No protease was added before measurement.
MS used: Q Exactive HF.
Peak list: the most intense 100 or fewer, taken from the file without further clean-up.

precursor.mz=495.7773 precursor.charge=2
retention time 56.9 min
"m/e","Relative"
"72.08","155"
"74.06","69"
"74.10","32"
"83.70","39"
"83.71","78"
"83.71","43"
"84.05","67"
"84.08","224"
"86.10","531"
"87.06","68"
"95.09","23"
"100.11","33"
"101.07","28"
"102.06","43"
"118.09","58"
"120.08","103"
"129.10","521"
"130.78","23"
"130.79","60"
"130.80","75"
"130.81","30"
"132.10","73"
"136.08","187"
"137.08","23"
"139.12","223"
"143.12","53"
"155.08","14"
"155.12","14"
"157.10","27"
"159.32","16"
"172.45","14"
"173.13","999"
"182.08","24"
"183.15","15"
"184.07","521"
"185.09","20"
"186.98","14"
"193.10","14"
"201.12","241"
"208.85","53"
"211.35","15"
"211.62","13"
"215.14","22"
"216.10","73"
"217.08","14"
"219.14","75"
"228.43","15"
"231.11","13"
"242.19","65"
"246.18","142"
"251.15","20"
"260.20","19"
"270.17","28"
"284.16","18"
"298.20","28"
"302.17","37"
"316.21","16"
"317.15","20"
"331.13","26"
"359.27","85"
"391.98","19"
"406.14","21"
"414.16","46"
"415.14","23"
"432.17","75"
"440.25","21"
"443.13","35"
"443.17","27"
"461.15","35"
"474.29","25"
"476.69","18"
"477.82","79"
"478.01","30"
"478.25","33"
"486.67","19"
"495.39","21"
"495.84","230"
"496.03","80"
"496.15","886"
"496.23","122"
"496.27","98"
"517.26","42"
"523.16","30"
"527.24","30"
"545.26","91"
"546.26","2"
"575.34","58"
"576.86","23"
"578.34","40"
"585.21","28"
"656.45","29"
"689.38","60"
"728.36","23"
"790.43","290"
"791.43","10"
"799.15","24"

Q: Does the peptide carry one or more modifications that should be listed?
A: None to report.

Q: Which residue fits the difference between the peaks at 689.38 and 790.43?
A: Gap of 101.05 observed, consistent with residue mass 101.05 for threonine (T).

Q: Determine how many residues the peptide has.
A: Its length is 9 residues.

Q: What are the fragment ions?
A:
  173.13 a(2)
  86.10 L/I immonium
  790.43 y(7)
  201.12 b(2)
  84.08 K-NH3 immonium
  72.08 V immonium
  246.18 y(2)
  359.27 y(3)
  432.17 int. TNTD
  216.10 int. TN
  74.06 T immonium
  87.06 N immonium
  242.19 int. LK
  689.38 y(6)
  575.34 y(5)
  118.09 y(1)
  517.26 b(5)
  302.17 b(3)
  331.13 int. NTD
  474.29 y(4)
  215.14 int. LT
  317.15 int. TNT
  284.16 b(3)-H2O
  217.08 int. TD
  791.43 y(7) iso1

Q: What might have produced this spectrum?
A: {"SLTNTDLKV": 0.99}

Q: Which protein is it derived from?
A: Mediator of RNA polymerase II transcription subunit 16 (MED16, Q9Y2X0), residues 362 to 370.